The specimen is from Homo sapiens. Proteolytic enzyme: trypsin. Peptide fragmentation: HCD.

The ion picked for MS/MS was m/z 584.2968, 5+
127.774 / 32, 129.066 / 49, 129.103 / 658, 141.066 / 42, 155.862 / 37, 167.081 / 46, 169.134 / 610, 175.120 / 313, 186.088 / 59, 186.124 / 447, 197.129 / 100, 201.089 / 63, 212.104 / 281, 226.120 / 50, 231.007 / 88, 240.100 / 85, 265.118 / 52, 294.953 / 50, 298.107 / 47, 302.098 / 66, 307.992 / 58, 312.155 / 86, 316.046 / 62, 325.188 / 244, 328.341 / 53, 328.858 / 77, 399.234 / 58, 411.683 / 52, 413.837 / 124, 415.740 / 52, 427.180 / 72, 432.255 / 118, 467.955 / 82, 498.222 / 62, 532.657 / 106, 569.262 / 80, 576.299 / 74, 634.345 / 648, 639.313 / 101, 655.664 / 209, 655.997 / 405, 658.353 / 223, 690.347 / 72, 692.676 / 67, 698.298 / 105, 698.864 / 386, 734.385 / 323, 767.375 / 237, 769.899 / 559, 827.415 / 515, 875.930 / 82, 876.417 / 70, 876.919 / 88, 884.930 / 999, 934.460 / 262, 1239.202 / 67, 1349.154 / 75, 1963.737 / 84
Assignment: GKPNIGQEQPVDDAAEVPQREPEKER picked at isotope +1 [0.90]
Mods: none; Share of listed intensity explained: 75%; Backbone bonds with an ion: 12 of 25; Source protein: Protein OS-9 (OS9, Q13438); Position in protein: 379-404; Observed mass: 2916.448 Da (M+1 peak)
Peak identities:
175.120: y1
432.255: y3
658.353: y5
634.345: y10++
698.864: y11++
734.385: y12++
769.899: y13++
827.415: y14++
884.930: y15++
934.460: y16++
655.664: y17+++
186.124: b2
576.299: y9-NH3++
690.347: y11-NH3++
875.930: y15-H2O++
876.417: y15-NH3++
169.134: int(PV-CO)
186.088: int(GQ)
197.129: int(PV)
201.089: int(AE)
212.104: int(PN)
226.120: int(QP)
302.098: int(DDA)
312.155: int(PVD)
325.188: int(PNI)
427.180: int(PVDD)
498.222: int(PVDDA)
569.262: int(PVDDAA)
639.313: int(PNIGQE)
655.997: y17+++ iso1
876.919: y15-NH3++ iso1